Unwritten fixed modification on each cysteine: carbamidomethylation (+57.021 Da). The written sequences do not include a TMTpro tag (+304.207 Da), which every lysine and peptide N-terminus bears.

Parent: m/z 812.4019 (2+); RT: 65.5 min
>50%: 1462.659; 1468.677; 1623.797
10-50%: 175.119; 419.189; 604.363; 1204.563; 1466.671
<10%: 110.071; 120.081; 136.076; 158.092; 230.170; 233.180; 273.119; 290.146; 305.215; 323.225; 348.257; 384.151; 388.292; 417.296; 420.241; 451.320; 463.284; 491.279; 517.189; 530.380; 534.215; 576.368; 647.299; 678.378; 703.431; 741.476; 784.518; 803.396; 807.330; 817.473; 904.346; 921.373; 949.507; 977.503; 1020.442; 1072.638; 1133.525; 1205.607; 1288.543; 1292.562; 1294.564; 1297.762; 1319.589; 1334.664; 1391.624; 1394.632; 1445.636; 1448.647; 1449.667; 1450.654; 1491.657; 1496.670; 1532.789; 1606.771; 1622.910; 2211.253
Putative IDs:
* DAIVNCLDEDR (confidence 99%)
Modifications: only the fixed ones
Chemical formula: C60[13C]7H111N17[15N]2O25S
Calculated monoisotopic mass: 1622.7895 Da
Intensity explained: 50%
Bonds covered: 10 of 10
Observed mass: 1622.789 Da
Assigned peaks:
m/z 158.092: y1-NH3
m/z 175.119: y1
m/z 273.119: y2-NH3
m/z 290.146: y2
m/z 305.215: whole tag
m/z 419.189: y3
m/z 420.241: b1
m/z 463.284: a2
m/z 491.279: b2
m/z 517.189: y4-NH3
m/z 534.215: y4
m/z 576.368: a3
m/z 604.363: b3
m/z 647.299: y5
m/z 703.431: b4
m/z 803.396: p-H2O²⁺
m/z 807.330: y6
m/z 817.473: b5
m/z 904.346: y7-NH3
m/z 921.373: y7
m/z 949.507: a6
m/z 977.503: b6
m/z 1020.442: y8
m/z 1133.525: y9
m/z 1204.563: y10
m/z 1205.607: b8
m/z 1334.664: b9
m/z 1623.797: p

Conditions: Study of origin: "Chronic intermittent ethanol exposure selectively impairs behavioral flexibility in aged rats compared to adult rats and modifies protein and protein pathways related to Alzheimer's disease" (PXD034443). Derived from Rattus norvegicus. Conditions of this sample: material: hippocampus; time: young adult (8 weeks old at start); tmt mix: ethanol gavage and water gavage rats; fraction: 9. Proteolytic enzyme: trypsin. Source instrument: Q Exactive HF.